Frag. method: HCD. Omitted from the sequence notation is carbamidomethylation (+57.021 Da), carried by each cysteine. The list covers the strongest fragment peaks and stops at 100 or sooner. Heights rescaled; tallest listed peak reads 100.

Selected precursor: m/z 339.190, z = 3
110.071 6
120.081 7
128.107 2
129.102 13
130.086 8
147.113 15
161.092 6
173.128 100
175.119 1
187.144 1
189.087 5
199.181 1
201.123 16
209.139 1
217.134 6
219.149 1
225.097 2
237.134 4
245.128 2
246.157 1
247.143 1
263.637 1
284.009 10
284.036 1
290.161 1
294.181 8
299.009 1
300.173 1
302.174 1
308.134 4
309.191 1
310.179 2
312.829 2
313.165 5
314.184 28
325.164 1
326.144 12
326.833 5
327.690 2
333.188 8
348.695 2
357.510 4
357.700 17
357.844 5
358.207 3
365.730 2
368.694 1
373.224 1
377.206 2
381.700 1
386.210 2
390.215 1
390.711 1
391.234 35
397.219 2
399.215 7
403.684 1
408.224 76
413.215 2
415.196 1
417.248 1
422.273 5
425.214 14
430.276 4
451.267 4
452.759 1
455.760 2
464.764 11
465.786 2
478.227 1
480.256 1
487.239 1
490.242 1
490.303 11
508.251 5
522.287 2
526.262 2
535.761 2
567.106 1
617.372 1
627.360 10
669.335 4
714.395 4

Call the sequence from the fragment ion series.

The precursor has m/z 339.190 and charge 3+, which gives a neutral mass of 1014.548 Da.

y ladder (C-terminus first), start = water + proton (19.018):
y1 147.113: +128.095 = K
y2 294.181: +147.068 = F
y3 391.234: +97.053 = P
y4 490.303: +99.069 = V
y5 627.360: +137.057 = H
y6 714.395: +87.035 = S
From the end of the y ladder to the whole peptide (MH+): 301.16 = a gap that this step does not resolve

b series | from N-terminus | start H+ (1.007):
b2 201.123: +200.116 = a gap (could be L/I + S, or T + V, in either order)
b3 302.174: +101.051 = T
b5 526.262: +224.088 = a gap (could be H + S, in either order)

That gives [200.116]TSHVPFK; these steps do not settle the rest.

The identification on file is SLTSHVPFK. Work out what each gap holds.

- SL: calculated 200.116, observed 200.116
The peptide's calculated mass is 1014.550 Da.

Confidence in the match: near certain
Annotation:
imm(H): 110.071
imm(F): 120.081
y1-H2O: 129.102
y1-NH3: 130.086
y1: 147.113
int TS-CO: 161.092
a2: 173.128
int TS: 189.087
b2: 201.123
int HV-CO: 209.139
int PF-CO: 217.134
int SH: 225.097
int HV: 237.134
int PF: 245.128
b5++: 263.637
y2: 294.181
b3: 302.174
int TSH-H2O: 308.134
y8+++: 310.179
b6++: 313.165
y5++: 314.184
int TSH: 326.144
precursor-H2O+++: 333.188
y6-H2O++: 348.695
y6++: 357.700
y3-H2O: 373.224
y3: 391.234
y7-H2O++: 399.215
y7++: 408.224
int TSHV: 425.214
y8-H2O++: 455.760
y8++: 464.764
y4: 490.303
b5-H2O: 508.251
b5: 526.262
y5: 627.360
y6: 714.395